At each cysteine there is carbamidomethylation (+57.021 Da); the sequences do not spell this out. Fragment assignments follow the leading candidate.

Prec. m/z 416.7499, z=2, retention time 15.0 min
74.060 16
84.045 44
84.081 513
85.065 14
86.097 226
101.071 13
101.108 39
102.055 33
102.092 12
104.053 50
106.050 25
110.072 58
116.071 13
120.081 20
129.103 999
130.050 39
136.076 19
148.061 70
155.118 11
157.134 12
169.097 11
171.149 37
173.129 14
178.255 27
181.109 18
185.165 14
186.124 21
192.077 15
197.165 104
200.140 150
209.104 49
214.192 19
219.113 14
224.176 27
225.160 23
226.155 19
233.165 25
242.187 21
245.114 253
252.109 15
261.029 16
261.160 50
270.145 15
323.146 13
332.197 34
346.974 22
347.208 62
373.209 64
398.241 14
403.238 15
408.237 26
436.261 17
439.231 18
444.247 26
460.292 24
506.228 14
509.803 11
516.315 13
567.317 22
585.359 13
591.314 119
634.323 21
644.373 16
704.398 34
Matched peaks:
  148.06 y1
  245.11 y2
  373.21 y3
  444.25 y4
  591.31 y5
  704.40 y6
  242.19 b2
  460.29 b4
  130.05 y1-H2O
  224.18 b2-H2O
  225.16 b2-NH3
  101.11 a1
  214.19 a2
  408.24 precursor-NH3^2
  332.20 int(IFA)
  347.21 int(FAK)
  84.05 Imm-E-H2O
  84.08 Imm-K-NH3
  86.10 Imm-L/I
  102.06 Imm-E
  120.08 Imm-F
Sequences that fit:
1. KIFAKPE 0.99
Matched intensity: 45%
Backbone bonds with an ion: 6 of 6
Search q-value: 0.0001
Order taken from the database: none

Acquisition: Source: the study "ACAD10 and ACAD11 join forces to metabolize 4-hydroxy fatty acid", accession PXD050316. This sample is of Homo sapiens origin. Sample conditions: material: cell lysate affinity pull-down; extract: anti-HA pull-down. Digest: Glu-C. Acquisition: HCD on Orbitrap Fusion Lumos.